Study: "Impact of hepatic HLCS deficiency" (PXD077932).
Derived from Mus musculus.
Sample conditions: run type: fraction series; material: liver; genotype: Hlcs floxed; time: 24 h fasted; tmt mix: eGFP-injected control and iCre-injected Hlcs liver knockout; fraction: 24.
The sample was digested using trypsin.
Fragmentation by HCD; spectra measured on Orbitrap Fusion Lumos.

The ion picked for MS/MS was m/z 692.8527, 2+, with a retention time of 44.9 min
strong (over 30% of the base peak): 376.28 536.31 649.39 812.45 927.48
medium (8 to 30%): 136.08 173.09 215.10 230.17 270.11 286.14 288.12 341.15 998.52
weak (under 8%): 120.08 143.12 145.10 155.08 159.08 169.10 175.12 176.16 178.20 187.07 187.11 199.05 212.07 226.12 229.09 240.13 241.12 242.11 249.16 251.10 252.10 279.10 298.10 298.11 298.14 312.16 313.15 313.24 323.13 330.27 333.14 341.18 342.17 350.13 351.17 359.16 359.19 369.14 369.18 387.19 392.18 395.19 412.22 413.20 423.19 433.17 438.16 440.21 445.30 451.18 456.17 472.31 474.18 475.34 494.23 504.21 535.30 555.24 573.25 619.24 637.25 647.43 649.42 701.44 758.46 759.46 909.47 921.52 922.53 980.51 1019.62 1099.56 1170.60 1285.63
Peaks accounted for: y1+ +K[TMT6plex] (376.28); y2+ +C[Carbamidomethyl] (536.31); y3+ +I (649.39); y4+ +Y (812.45); y5+ +D (927.48); y6+ +A (998.52); y7+ +T (1099.56); y8+ +A (1170.60); y9+ +D (1285.63); b2+ +VD (215.10); b3+ +A (286.14); b4+ +T (387.19); b6+ +AD (573.25); y5-H2O+ (909.47); y6-H2O+ (980.51); b4-H2O+ (369.18); b5-H2O+ (440.21); b6-H2O+ (555.24); a2+ (187.11); a4+ (359.19); AT-CO internal (145.10); AT-H2O internal (155.08); DA-CO internal (159.08); AT internal (173.09); DA internal (187.07); DY-CO internal (251.10); DAT-H2O internal (270.11); DY internal (279.10); DAT internal (288.12); ADY internal (350.13); DATA internal (359.16); DYI internal (392.18); TADY internal (451.18); immonium Y (136.08); cleaved tag (230.17)
Putative peptide: VDATADYIC[Carbamidomethyl]K[TMT6plex]
How sure: 99%
Modified residues: carbamidomethylation on C9 and a TMT 6/10/11-plex tag on K10
Formula: C57[13C]4H98N13[15N]O20S
Monoisotopic mass: 1383.6907 Da
Mass error: +0.1 ppm
Bonds covered: 9 of 9
Measured neutral mass: 1383.691 Da